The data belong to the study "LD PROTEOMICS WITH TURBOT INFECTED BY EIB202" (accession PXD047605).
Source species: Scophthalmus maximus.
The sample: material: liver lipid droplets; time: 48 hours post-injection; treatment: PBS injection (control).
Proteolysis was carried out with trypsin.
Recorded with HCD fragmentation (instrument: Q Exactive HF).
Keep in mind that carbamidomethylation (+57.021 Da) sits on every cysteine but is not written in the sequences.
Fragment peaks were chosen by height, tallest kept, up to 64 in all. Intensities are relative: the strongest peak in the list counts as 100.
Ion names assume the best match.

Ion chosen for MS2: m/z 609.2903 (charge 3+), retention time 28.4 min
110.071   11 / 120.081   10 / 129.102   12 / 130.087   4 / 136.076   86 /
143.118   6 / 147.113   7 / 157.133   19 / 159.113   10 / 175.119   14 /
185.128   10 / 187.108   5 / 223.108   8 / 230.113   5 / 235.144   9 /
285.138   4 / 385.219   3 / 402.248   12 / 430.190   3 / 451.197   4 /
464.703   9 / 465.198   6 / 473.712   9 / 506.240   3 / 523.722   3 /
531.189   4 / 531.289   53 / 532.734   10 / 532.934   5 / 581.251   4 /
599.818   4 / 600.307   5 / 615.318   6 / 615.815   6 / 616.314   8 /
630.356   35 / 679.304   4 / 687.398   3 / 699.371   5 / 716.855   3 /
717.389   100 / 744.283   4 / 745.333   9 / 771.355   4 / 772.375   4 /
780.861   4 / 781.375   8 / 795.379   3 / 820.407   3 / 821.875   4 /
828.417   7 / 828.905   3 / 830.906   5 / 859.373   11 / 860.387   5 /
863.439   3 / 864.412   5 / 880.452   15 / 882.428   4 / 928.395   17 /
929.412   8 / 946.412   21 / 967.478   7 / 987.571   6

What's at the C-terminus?
It is arginine (R).

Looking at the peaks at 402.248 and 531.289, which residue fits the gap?
Measured gap 129.041 versus residue mass 129.043: a match to glutamate (E).

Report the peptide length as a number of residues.
15 residues.

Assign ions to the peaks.
110.071 imm(H), 120.081 imm(F), 136.076 imm(Y), 157.133 a2, 159.113 SV-CO internal, 175.119 y1, 185.128 b2, 187.108 SV internal, 385.219 y3-NH3, 402.248 y3, 430.190 b7 2+, 464.703 b8-H2O 2+, 465.198 b8-NH3 2+, 473.712 b8 2+, 531.289 y4, 630.356 y5, 679.304 y11 2+, 699.371 y6-H2O, 717.389 y6, 745.333 b6, 795.379 b7-CH4SO, 859.373 b7, 880.452 y7, 928.395 b8-H2O, 946.412 b8, 967.478 y8

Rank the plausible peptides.
ALFHM(+15.99)ENSYSVENIR [confident, 99%]

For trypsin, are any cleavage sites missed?
Zero.

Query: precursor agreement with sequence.
The mass error is +1.4 ppm, as the calculated m/z is 609.2894.

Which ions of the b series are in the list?
b2, b6, b7 and b8.

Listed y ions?
y1, y3, y4, y5, y6, y7, y8 and y11.